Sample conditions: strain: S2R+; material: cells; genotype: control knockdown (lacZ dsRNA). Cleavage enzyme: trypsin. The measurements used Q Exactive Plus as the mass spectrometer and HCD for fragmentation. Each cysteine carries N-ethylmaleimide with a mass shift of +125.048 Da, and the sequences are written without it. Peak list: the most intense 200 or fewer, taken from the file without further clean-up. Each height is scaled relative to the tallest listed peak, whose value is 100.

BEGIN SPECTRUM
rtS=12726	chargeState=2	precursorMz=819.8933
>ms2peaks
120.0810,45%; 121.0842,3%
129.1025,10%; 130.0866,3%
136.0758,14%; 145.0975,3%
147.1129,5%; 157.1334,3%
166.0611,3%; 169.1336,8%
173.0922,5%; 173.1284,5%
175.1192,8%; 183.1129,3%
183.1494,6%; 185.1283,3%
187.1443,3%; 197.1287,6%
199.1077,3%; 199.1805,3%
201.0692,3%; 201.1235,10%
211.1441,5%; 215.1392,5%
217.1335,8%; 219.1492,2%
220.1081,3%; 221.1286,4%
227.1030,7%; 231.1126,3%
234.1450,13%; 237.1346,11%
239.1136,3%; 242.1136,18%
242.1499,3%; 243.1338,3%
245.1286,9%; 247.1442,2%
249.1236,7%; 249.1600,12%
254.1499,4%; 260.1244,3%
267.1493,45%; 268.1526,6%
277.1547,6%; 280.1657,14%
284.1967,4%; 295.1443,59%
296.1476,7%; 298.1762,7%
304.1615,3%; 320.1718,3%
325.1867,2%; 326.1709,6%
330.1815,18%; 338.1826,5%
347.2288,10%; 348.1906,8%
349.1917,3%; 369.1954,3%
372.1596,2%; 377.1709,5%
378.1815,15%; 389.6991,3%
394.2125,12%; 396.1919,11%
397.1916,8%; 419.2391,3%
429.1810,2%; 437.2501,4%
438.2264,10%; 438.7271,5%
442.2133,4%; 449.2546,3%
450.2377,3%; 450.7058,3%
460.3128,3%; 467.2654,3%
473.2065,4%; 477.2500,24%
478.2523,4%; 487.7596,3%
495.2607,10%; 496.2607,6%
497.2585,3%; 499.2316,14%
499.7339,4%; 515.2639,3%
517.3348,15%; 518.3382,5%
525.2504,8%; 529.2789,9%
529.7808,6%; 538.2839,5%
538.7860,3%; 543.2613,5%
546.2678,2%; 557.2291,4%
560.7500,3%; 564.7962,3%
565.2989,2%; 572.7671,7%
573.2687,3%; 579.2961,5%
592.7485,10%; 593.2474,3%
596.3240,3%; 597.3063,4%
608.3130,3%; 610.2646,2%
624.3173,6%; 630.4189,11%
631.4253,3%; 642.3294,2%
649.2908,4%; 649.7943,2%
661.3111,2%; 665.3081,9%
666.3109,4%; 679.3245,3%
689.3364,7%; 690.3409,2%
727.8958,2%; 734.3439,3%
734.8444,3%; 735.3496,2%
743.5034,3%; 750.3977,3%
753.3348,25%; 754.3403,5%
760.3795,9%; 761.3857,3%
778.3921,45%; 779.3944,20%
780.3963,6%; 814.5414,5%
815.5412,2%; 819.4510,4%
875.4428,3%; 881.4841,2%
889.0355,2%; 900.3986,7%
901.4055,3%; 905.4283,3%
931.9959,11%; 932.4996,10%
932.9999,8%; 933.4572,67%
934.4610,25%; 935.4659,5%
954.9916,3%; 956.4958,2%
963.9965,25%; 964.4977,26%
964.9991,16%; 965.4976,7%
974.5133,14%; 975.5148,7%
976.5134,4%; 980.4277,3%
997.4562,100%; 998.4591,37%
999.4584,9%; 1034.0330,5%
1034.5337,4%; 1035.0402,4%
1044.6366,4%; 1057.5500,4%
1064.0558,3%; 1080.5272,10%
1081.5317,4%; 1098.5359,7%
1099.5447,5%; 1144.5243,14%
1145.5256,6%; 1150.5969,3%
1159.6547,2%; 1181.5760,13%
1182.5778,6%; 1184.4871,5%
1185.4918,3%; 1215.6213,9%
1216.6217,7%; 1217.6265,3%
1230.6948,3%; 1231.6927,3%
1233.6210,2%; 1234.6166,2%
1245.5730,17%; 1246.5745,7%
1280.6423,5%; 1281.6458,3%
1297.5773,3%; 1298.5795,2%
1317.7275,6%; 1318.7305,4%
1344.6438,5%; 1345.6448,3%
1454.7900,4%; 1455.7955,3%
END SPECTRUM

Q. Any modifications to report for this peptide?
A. Yes, the peptide has oxidation on M10.

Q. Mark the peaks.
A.
175.1192  y1 +R
753.3348  y6
377.1709  y6++
900.3986  y7 +F
450.7058  y7++
997.4562  y8 +P
499.2316  y8++
1144.5243  y9 +F
572.7671  y9++
1245.5730  y10 +T
1344.6438  y11 +V
295.1443  b2 +FF
394.2125  b3 +V
495.2607  b4 +T
642.3294  b5 +F
689.3364  y6-CH4SO
933.4572  y8-CH4SO
980.4277  y8-NH3
1080.5272  y9-CH4SO
1181.5760  y10-CH4SO
1280.6423  y11-CH4SO
477.2500  b4-H2O
624.3173  b5-H2O
267.1493  a2
467.2654  a4
330.1815  int FVT-H2O
348.1906  int FVT
120.0810  F immonium
136.0758  Y immonium
121.0842  F immonium iso1
268.1526  a2 iso1
296.1476  b2 iso1
349.1917  int FVT iso1
478.2523  b4-H2O iso1
496.2607  b4 iso1
499.7339  y8++ iso1
573.2687  y9++ iso1
690.3409  y6-CH4SO iso1
754.3403  y6 iso1
901.4055  y7 iso1
934.4610  y8-CH4SO iso1
935.4659  y8-CH4SO iso2
998.4591  y8 iso1
999.4584  y8 iso2
1081.5317  y9-CH4SO iso1
1145.5256  y9 iso1
1182.5778  y10-CH4SO iso1
1246.5745  y10 iso1
1281.6458  y11-CH4SO iso1
1345.6448  y11 iso1

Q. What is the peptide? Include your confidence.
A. FFVTFPFPYM[Oxidation]NGR - 0.99